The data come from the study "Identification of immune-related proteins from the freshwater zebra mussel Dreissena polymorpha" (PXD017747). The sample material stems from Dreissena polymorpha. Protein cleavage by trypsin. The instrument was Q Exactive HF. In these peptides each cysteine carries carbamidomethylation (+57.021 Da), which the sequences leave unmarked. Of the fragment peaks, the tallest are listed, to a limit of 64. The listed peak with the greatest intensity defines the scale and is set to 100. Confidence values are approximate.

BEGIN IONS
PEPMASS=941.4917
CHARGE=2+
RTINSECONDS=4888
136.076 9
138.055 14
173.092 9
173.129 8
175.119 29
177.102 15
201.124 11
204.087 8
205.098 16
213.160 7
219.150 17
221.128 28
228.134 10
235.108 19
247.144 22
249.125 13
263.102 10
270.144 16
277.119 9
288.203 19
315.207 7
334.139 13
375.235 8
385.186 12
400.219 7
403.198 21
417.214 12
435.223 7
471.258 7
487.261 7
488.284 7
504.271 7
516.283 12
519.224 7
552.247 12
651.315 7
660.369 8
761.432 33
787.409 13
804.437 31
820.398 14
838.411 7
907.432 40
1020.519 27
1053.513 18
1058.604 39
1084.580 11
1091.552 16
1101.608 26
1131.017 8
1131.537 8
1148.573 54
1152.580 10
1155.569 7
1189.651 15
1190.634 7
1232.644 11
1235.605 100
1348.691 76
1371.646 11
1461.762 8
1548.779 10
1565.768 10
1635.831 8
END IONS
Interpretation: VFSSIISGAISCGVESLR 0.99
PTMs: only the fixed ones
Molecular formula: C81H136N22O27S
Monoisotopic mass: 1880.9666 Da
Precursor error: +1.2 ppm
Matched intensity: 50%
Bonds covered: 13 of 17
Observed mass: 1880.969 Da
Order taken from the database: V1-F2, G13-E15
Peak labels:
mz,ion
173.129,int SI-28
175.119,y1
201.124,int SI
219.150,a2
235.108,int FS
247.144,b2
288.203,y2
375.235,y3
403.198,b4-18
435.223,int FSSI
516.283,b5-18
660.369,y6
820.398,y7
907.432,y8
1020.519,y9
1091.552,y10
1131.537,y11-17
1148.573,y11
1235.605,y12
1348.691,y13
1461.762,y14
1635.831,y16